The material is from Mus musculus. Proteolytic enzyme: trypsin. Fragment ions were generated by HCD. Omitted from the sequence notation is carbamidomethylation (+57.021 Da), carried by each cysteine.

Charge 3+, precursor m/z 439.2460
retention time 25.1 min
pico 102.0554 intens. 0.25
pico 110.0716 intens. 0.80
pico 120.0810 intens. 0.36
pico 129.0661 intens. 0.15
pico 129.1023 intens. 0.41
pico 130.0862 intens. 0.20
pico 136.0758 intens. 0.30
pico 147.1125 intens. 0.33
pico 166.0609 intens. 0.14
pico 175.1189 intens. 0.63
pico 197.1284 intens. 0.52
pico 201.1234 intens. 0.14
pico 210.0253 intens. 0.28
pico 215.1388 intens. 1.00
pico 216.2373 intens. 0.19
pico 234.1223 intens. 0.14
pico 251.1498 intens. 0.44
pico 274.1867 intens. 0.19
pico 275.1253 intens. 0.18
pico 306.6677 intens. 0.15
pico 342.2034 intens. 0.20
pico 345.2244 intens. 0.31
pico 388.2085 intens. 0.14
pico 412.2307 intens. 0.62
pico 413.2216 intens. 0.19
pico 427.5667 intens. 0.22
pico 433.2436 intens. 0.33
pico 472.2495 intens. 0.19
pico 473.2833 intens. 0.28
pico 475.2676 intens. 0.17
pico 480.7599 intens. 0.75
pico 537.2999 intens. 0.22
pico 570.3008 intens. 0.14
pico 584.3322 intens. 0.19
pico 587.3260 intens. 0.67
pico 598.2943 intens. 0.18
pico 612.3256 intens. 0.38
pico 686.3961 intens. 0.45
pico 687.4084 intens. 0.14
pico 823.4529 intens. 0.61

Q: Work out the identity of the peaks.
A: a1 102.06; immonium H 110.07; y1 175.12; a2 215.14; internal LH 251.15; y2 274.19; internal HH 275.13; b5-18^2 306.67; y3 345.22; internal LHH 388.21; y7^2 412.23; b7-18^2 413.22; p-18^3 433.24; y8-17^2 472.25; y4 473.28; b4-18 475.27; y8^2 480.76; y9^2 537.30; y5-17 570.30; y5 587.33; b5-18 612.33; y6 686.40; y7 823.45

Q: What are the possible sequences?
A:
* EILHHVNQAVR	0.99